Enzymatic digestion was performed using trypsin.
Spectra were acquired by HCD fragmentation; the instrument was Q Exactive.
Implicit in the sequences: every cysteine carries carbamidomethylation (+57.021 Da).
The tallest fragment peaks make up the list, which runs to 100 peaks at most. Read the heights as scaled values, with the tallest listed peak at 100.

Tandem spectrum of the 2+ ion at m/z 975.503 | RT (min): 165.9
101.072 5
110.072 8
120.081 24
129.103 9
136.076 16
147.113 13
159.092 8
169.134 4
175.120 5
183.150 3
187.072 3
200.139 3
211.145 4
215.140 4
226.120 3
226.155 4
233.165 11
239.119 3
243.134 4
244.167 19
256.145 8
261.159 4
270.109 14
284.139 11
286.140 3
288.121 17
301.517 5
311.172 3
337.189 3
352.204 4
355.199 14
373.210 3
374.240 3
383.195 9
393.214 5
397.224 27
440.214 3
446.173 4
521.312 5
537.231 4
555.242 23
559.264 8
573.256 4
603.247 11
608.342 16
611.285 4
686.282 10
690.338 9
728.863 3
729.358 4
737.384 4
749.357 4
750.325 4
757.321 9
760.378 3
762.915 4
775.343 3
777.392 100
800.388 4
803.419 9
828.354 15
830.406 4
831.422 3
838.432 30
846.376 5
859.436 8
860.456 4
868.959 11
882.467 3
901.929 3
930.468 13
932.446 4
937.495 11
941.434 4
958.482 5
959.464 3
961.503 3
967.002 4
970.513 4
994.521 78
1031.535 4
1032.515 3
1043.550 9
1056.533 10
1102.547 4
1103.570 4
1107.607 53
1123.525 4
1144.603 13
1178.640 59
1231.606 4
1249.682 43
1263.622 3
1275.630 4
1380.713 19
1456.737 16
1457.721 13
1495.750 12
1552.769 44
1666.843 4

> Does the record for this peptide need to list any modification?
No, none.

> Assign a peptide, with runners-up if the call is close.
WPLPPQEAVELGGLQCR
Match confidence: very high
Other possibilities: -

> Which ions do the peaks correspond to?
777.392 -> y_14²⁺, 397.224 -> b_3, 1456.737 -> y_13, 284.139 -> b_2, 803.419 -> y_7, 690.338 -> y_6, 159.092 -> Imm-W, 559.264 -> y_4-NH3, 256.145 -> a_2, 175.120 -> y_1, 101.072 -> Imm-Q, 967.002 -> p-NH3²⁺, 1031.535 -> y_9, 830.406 -> b_7-H2O, 932.446 -> y_8, 729.358 -> y_13²⁺ iso1, 1666.843 -> y_15, 446.173 -> y_3-NH3, 1231.606 -> y_11, 1102.547 -> y_10, 882.467 -> y_16²⁺, 728.863 -> y_13²⁺
Likely also present: FLDGNEMTLADCNLLPK, charge 2, m/z 975.97; its peaks: 147.113 -> y_1, 244.167 -> y_2, 261.159 -> b_2, 859.436 -> y_7, 930.468 -> y_8, 1043.550 -> y_9, 1144.603 -> y_10